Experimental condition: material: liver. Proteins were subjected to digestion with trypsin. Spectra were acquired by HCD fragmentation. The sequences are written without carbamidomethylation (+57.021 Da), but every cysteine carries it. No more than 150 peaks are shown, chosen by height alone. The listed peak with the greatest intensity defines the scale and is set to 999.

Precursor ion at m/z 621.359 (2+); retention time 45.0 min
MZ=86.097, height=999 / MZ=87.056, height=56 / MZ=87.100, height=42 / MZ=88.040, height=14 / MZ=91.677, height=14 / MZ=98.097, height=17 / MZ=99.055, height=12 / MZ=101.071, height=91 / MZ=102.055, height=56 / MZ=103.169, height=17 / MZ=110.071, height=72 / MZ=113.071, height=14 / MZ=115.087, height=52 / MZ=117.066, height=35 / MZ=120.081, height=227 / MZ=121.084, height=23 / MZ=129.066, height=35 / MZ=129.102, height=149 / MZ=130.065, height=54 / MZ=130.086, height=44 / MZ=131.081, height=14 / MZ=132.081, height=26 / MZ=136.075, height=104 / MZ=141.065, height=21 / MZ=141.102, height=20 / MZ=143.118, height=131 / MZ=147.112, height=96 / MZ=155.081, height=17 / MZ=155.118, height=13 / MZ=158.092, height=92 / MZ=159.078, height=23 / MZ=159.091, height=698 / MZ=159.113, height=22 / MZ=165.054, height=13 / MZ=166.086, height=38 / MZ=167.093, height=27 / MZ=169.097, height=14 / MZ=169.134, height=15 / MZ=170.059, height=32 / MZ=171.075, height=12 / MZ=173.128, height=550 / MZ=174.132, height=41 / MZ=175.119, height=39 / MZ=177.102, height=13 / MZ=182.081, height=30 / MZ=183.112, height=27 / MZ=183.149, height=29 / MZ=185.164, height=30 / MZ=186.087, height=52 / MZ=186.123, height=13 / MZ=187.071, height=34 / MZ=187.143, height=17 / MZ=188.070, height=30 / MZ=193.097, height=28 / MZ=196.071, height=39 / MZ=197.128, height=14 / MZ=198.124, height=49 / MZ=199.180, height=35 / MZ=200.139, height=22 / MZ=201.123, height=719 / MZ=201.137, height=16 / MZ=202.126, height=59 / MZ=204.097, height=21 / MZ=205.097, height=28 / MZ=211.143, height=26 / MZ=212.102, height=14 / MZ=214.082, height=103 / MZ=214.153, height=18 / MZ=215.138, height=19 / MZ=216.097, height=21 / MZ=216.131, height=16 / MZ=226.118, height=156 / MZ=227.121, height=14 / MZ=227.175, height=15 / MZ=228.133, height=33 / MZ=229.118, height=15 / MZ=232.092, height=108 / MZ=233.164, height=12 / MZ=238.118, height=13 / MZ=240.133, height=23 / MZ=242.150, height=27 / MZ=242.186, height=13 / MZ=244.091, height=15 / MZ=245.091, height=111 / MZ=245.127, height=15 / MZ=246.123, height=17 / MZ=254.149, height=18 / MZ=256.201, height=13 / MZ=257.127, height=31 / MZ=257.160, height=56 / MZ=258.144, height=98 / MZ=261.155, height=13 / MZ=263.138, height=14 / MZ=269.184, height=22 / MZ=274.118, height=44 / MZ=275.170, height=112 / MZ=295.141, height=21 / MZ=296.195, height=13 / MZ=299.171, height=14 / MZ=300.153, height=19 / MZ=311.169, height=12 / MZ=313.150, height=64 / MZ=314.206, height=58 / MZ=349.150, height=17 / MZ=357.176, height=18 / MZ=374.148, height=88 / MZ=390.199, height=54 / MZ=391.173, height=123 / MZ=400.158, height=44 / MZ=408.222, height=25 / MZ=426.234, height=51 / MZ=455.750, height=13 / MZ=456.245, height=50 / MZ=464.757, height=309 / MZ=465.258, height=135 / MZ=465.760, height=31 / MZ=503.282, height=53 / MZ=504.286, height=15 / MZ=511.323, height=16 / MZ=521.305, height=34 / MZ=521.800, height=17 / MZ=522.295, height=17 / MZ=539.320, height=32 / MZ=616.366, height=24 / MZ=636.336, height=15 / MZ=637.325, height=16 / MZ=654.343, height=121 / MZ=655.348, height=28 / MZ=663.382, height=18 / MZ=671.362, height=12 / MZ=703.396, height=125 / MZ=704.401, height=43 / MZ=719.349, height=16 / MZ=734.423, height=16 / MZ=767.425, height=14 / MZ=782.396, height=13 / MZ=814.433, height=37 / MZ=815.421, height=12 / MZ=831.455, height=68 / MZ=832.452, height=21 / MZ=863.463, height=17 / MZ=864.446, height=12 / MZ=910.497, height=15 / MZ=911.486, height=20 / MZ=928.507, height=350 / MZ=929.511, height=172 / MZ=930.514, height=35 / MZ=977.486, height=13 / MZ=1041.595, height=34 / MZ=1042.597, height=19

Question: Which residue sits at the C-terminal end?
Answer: Lysine (K)

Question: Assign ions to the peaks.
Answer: y1 +K 147.112, y2 +Q 275.170, y3 +D 390.199, y4 +L 503.282, y5 +L 616.366, y6 +S 703.396, y7 +Q 831.455, y8 +P 928.507, y8^2+ 464.757, y9 +L 1041.595, y9^2+ 521.305, b2 +SL 201.123, b3 +L 314.206, b5 +PQ 539.320, y1-18 129.102, y1-17 130.086, y2-18 257.160, y2-17 258.144, y7-17 814.433, y8-18 910.497, y8-17 911.486, y8-18^2+ 455.750, y8-17^2+ 456.245, b2-18 183.112, b3-18 296.195, a2 173.128, a5 511.323, internal LP-28 183.149, internal PQ-28 198.124, internal LL-28 199.180, internal LP 211.143, internal QS 216.097, internal PQ 226.118, internal LL 227.175, internal LD 229.118, internal DQ 244.091, internal PQS-18 295.141, internal PQS 313.150, internal LDQ 357.176, internal LPQS 426.234, internal PQSLLD 654.343, imm L/I 86.097, imm D 88.040, imm Q 101.071, imm L/I 13C 87.100, a2 13C 174.132, b2 13C 202.126, internal PQ 13C 227.121, y8^2+ 13C 465.258, y8^2+ 13C2 465.760, y4 13C 504.286, internal PQSLLD 13C 655.348, y6 13C 704.401, y7 13C 832.452, y8 13C 929.511, y8 13C2 930.514, y9 13C 1042.597

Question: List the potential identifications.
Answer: SLLPQSLLDQK (confidence 99%)

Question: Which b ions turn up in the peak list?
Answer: b2, b3 and b5.

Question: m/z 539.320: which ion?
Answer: The m/z 539.320 peak is b5, meaning the first 5 residues (SLLPQ), charge 1+.

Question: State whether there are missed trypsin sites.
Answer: There are none.